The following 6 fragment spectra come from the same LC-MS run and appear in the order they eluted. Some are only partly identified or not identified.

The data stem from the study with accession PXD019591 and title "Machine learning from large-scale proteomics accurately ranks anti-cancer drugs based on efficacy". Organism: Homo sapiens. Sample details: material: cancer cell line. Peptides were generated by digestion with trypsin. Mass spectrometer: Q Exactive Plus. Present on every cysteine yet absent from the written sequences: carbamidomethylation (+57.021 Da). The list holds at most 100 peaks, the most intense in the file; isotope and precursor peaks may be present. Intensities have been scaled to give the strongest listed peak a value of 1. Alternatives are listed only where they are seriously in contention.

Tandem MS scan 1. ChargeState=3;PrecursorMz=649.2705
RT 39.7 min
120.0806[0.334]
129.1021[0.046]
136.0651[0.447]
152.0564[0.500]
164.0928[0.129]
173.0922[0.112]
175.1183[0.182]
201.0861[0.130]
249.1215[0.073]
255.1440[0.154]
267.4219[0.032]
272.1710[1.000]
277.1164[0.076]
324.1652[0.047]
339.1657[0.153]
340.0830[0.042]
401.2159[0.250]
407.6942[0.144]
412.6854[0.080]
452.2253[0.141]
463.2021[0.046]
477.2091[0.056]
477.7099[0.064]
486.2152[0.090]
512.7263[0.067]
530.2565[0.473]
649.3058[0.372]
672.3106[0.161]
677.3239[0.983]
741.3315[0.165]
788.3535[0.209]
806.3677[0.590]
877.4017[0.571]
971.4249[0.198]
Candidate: VSHQGYS(ph)TEAEFEEPR
Certainty: likely
Other candidates: VSHQGYST(ph)EAEFEEPR [long shot]
Same sequence; the site is what is uncertain.
Peak labels, assuming the first:
| m/z | ion |
|---|---|
| 120.0806 | F immonium |
| 173.0922 | internal EA-CO |
| 175.1183 | y(1) |
| 201.0861 | internal EA |
| 249.1215 | internal EF-CO |
| 255.1440 | y(2)-NH3 |
| 272.1710 | y(2) |
| 277.1164 | internal EF |
| 324.1652 | b(3) |
| 339.1657 | y(5)²⁺ |
| 401.2159 | y(3) |
| 452.2253 | b(4) |
| 486.2152 | b(9)-H3PO4²⁺ |
| 530.2565 | y(4) |
| 672.3106 | b(6) |
| 677.3239 | y(5) |
| 741.3315 | b(7)-H3PO4 |
| 788.3535 | y(6)-H2O |
| 806.3677 | y(6) |
| 877.4017 | y(7) |
| 971.4249 | b(9)-H3PO4 |

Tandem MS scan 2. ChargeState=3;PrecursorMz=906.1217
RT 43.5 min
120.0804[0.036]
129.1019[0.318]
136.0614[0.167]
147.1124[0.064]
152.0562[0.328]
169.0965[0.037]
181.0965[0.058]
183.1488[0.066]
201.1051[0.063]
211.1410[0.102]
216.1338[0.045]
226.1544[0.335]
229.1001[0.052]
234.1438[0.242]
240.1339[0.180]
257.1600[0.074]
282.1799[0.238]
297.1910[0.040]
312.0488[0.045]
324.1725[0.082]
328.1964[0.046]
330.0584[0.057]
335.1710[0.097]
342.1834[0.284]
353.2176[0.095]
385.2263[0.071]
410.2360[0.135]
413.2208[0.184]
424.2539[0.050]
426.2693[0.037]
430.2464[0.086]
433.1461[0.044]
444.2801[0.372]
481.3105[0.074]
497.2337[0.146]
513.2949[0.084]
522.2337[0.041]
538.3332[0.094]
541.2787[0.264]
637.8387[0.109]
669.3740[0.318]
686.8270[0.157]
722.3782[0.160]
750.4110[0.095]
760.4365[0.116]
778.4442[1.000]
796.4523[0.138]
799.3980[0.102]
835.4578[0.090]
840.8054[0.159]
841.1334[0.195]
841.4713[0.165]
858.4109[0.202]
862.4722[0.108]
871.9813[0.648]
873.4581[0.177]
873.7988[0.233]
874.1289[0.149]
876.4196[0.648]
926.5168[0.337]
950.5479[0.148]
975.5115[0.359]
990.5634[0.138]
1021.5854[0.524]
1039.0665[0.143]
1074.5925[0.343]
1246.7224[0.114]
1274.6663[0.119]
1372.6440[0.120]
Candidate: MPLAQKPALAPKPTSQT(ph)PPAS(ph)PLSK
Certainty: likely
Other candidates: MPLAQKPALAPKPTS(ph)QTPPAS(ph)PLSK [long shot]; MPLAQKPALAPKPT(ph)SQTPPAS(ph)PLSK [long shot]
Same sequence; the site is what is uncertain.
Peak labels, assuming the first:
| m/z | ion |
|---|---|
| 129.1019 | y(1)-H2O |
| 147.1124 | y(1) |
| 169.0965 | internal PA |
| 201.1051 | a(2) |
| 216.1338 | y(2)-H2O |
| 226.1544 | internal KP |
| 229.1001 | b(2) |
| 234.1438 | y(2) |
| 257.1600 | internal QK |
| 282.1799 | internal PLA |
| 297.1910 | internal KPA |
| 324.1725 | b(3)-H2O |
| 328.1964 | internal AQK |
| 342.1834 | b(3) |
| 353.2176 | internal PALA |
| 385.2263 | a(4) |
| 410.2360 | internal PLAQ |
| 413.2208 | b(4) |
| 424.2539 | internal PKPT |
| 426.2693 | y(4)-H2O |
| 433.1461 | internal PPAS(ph) |
| 444.2801 | y(4) |
| 538.3332 | internal PLAQK |
| 541.2787 | b(5) |
| 669.3740 | b(6) |
| 686.8270 | y(13)-H3PO4²⁺ |
| 778.4442 | y(8)-H3PO4 |
| 799.3980 | y(15)-H3PO4²⁺ |
| 858.4109 | y(8)-H2O |
| 871.9813 | b(17)-H3PO4²⁺ |
| 873.4581 | p-H3PO4³⁺ |
| 873.7988 | p-H3PO4³⁺ M+1 |
| 874.1289 | p-H3PO4³⁺ M+2 |
| 876.4196 | y(8) |
| 950.5479 | b(9) |
| 975.5115 | y(19)-H3PO4²⁺ |
| 1021.5854 | b(10) |
| 1246.7224 | b(12) |
| 1372.6440 | y(13)-H3PO4 |

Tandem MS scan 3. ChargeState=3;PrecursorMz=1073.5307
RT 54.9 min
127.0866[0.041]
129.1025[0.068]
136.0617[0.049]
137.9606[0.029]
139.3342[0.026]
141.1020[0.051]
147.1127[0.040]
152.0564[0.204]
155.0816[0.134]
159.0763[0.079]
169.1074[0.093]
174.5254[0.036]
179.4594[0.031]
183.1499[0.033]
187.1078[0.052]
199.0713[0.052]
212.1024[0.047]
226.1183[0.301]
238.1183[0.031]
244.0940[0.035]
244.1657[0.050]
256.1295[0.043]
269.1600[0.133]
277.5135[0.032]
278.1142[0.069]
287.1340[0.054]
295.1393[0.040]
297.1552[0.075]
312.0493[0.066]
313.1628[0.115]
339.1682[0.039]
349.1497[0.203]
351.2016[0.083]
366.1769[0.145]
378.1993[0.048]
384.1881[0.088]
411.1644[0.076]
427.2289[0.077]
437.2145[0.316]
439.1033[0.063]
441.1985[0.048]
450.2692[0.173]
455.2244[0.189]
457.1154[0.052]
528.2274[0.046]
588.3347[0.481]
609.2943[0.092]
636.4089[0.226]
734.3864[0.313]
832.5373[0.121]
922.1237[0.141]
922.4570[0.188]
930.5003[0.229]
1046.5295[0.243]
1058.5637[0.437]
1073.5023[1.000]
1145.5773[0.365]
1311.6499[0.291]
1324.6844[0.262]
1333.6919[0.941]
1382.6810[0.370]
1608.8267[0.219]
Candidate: ASAGPAPGPVVTAEGLHPSLPS(ph)PTGNSTPLGSSK
Certainty: likely
Other candidates: ASAGPAPGPVVTAEGLHPS(ph)LPSPTGNSTPLGSSK [long shot]
Same sequence; the site is what is uncertain.
Peak labels, assuming the first:
| m/z | ion |
|---|---|
| 127.0866 | internal GP-CO |
| 129.1025 | y(1)-H2O |
| 147.1127 | y(1) |
| 155.0816 | internal GP |
| 159.0763 | b(2) |
| 212.1024 | b(3)-H2O |
| 226.1183 | internal AGP |
| 238.1183 | internal PTG-H2O |
| 256.1295 | internal PTG |
| 287.1340 | b(4) |
| 297.1552 | internal AGPA |
| 351.2016 | internal PGPV |
| 366.1769 | b(5)-H2O |
| 378.1993 | y(4) |
| 384.1881 | b(5) |
| 427.2289 | a(6) |
| 437.2145 | b(6)-H2O |
| 450.2692 | internal PGPVV |
| 455.2244 | b(6) |
| 588.3347 | y(6) |
| 609.2943 | b(8) |
| 1058.5637 | b(13)-H2O |
| 1145.5773 | y(12) |
| 1311.6499 | y(14)-H3PO4 |
| 1333.6919 | y(28)-H3PO4²⁺ |
| 1382.6810 | y(28)²⁺ |
| 1608.8267 | y(17)-H3PO4 |

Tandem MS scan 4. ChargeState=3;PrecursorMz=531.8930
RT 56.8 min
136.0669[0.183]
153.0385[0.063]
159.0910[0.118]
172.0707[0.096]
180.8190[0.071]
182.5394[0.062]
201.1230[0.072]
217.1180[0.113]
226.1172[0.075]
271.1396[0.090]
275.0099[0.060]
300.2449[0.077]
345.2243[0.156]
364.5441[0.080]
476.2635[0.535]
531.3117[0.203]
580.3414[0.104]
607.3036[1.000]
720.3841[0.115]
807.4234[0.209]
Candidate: S(ph)SSSTEQSLMMGLR
Certainty: long shot
Other candidates: SS(ph)SSTEQSLMMGLR [long shot]; SSS(ph)STEQSLMMGLR [long shot]; SSSS(ph)TEQSLMMGLR [long shot]
Same sequence; the site is what is uncertain.
Peak labels, assuming the first:
| m/z | ion |
|---|---|
| 201.1230 | internal SL |
| 345.2243 | y(3) |
| 476.2635 | y(4) |
| 607.3036 | y(5) |
| 720.3841 | y(6) |
| 807.4234 | y(7) |

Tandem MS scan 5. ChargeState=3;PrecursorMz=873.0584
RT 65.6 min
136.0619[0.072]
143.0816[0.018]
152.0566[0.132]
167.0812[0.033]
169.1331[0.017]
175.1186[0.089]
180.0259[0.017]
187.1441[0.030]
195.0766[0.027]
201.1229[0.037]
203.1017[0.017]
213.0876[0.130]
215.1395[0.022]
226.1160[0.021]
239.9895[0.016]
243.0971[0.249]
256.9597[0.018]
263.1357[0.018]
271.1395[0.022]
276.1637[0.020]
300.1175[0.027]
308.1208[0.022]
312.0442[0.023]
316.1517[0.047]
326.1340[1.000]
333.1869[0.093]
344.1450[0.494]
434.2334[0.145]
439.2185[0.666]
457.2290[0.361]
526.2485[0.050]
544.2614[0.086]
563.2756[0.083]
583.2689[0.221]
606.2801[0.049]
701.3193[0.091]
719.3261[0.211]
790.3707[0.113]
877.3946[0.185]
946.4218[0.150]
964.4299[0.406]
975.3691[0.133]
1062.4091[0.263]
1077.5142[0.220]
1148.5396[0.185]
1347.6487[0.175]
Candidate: (ac)-AETLSGLGDSGAAGAAALSSASS(ph)ETGTR
Certainty: toss-up
Other candidates: (ac)-AETLSGLGDSGAAGAAALSSAS(ph)SETGTR [toss-up]
Same sequence; the site is what is uncertain.
Peak labels, assuming the first:
| m/z | ion |
|---|---|
| 143.0816 | internal AA |
| 175.1186 | y(1) |
| 187.1441 | internal TL-CO |
| 201.1229 | internal LS |
| 215.1395 | internal TL |
| 243.0971 | b(2) |
| 271.1395 | internal AAGA |
| 276.1637 | y(2) |
| 316.1517 | a(3) |
| 326.1340 | b(3)-H2O |
| 333.1869 | y(3) |
| 344.1450 | b(3) |
| 434.2334 | y(4) |
| 439.2185 | b(4)-H2O |
| 457.2290 | b(4) |
| 526.2485 | b(5)-H2O |
| 544.2614 | b(5) |
| 563.2756 | y(5) |
| 583.2689 | b(6)-H2O |
| 719.3261 | y(7)-H3PO4 |
| 790.3707 | y(8)-H3PO4 |
| 877.3946 | y(9)-H3PO4 |
| 964.4299 | y(10)-H3PO4 |
| 975.3691 | y(9) |
| 1062.4091 | y(10) |
| 1077.5142 | y(11)-H3PO4 |
| 1148.5396 | y(12)-H3PO4 |
| 1347.6487 | y(15)-H3PO4 |

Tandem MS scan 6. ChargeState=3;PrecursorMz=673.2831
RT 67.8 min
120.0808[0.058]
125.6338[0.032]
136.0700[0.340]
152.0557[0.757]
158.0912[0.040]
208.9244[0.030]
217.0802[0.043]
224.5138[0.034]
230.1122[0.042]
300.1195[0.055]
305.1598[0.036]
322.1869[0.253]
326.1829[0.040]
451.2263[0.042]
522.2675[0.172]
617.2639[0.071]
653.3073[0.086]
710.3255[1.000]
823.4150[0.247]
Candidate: TQS(ph)GNFYTDTLGMAEFR
Certainty: likely
Other candidates: TQSGNFYT(ph)DTLGMAEFR [long shot]; T(ph)QSGNFYTDTLGMAEFR [long shot]; TQSGNFY(ph)TDTLGMAEFR [long shot]
Same sequence; the site is what is uncertain.
Peak labels, assuming the first:
| m/z | ion |
|---|---|
| 120.0808 | F immonium |
| 158.0912 | y(1)-NH3 |
| 217.0802 | internal TD |
| 230.1122 | b(2) |
| 305.1598 | y(2)-NH3 |
| 322.1869 | y(2) |
| 451.2263 | y(3) |
| 522.2675 | y(4) |
| 617.2639 | b(6)-H3PO4 |
| 653.3073 | y(5) |
| 710.3255 | y(6) |
| 823.4150 | y(7) |